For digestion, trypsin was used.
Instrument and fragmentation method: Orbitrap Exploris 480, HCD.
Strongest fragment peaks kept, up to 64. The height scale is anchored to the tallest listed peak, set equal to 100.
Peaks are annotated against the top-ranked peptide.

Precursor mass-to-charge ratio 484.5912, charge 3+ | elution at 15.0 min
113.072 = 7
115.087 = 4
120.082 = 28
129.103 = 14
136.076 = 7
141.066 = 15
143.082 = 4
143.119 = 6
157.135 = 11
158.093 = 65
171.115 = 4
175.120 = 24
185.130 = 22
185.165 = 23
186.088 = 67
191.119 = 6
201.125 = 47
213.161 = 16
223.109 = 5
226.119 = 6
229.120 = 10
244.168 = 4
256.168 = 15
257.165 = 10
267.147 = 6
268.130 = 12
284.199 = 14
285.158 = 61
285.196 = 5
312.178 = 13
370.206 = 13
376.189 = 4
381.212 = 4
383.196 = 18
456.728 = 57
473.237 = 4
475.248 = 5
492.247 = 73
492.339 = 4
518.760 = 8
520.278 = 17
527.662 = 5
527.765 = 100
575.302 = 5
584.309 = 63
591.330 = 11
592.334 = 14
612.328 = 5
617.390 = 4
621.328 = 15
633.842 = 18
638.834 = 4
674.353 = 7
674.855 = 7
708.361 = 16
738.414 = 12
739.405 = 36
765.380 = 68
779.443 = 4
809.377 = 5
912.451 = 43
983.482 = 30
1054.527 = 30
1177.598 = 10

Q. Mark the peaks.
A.
mz,ion
175.120,y(1)
312.178,y(2)
520.278,y(4)
621.328,y(5)
708.361,y(6)
765.380,y(7)
383.196,y(7)++
912.451,y(8)
456.728,y(8)++
983.482,y(9)
492.247,y(9)++
1054.527,y(10)
527.765,y(10)++
584.309,y(11)++
633.842,y(12)++
186.088,b(2)
285.158,b(3)
518.760,y(10)-H2O++
575.302,y(11)-H2O++
267.147,b(3)-H2O
268.130,b(3)-NH3
381.212,b(4)-NH3
158.093,a(2)
257.165,a(3)
115.087,internal AA-CO
143.082,internal AA
143.119,internal AV-CO
157.135,internal IA-CO
171.115,internal AV
185.130,internal IA
185.165,internal VI-CO
213.161,internal VI
256.168,internal IAA
284.199,internal AVI
120.082,immonium F

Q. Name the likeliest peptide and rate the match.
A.
- NAVIAAFGSTHAHR: almost certain

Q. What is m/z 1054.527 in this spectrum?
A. That peak, m/z 1054.527, is y(10): the last 10 residues (AAFGSTHAHR), charge 1+.

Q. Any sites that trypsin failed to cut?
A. The peptide contains none.

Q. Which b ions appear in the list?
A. b2 and b3.

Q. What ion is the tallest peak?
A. The ion observed at m/z 527.765 is y(10)++. It represents the last 10 residues (AAFGSTHAHR), charge 2+.